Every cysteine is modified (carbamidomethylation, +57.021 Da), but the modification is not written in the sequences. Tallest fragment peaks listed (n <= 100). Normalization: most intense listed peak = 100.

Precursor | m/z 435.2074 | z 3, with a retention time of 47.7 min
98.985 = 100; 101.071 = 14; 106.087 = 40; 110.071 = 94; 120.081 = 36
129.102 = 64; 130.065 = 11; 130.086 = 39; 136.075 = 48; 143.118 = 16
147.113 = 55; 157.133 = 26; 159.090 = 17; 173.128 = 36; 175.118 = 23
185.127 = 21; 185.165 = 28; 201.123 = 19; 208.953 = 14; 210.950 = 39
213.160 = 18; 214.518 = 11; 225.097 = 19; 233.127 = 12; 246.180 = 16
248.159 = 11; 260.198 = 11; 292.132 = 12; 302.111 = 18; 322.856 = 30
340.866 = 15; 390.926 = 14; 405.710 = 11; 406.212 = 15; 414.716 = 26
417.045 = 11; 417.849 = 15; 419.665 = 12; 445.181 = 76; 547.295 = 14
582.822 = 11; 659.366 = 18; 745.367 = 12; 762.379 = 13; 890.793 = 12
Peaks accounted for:
- imm Q, 101.071
- imm H, 110.071
- y1-H2O+, 129.102
- y1-NH3+, 130.086
- imm Y, 136.075
- y1+, 147.113
- imm W, 159.090
- b2+, 225.097
- y2+, 246.180
- b4+, 445.181
- y4+, 547.295
- y6+, 762.379
Top hit: HSYGPSQDWVK
Posterior probability: 99%
Runners-up: nothing close
Monoisotopic mass: 1302.5993 Da
From protein: GTP pyrophosphokinase (BATR1942_11530, A0ABM5LZJ3)
Protein positions: 456-466
Organism: Bacillus atrophaeus
Precursor neutral mass: 1302.600 Da
Order not fixed by the main ion series: H1-S2, Y3-G4, S6-Q7, D8-W9

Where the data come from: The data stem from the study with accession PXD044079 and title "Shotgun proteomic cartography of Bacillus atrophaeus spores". The origin of the sample is Bacillus atrophaeus ATCC 9372. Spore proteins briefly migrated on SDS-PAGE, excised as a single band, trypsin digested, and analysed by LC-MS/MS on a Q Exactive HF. Sample details: strain: ATCC 9372; material: spores; extract: SDS-PAGE single band, trypsin digest. Protein cleavage by trypsin. MS instrument: Q Exactive HF.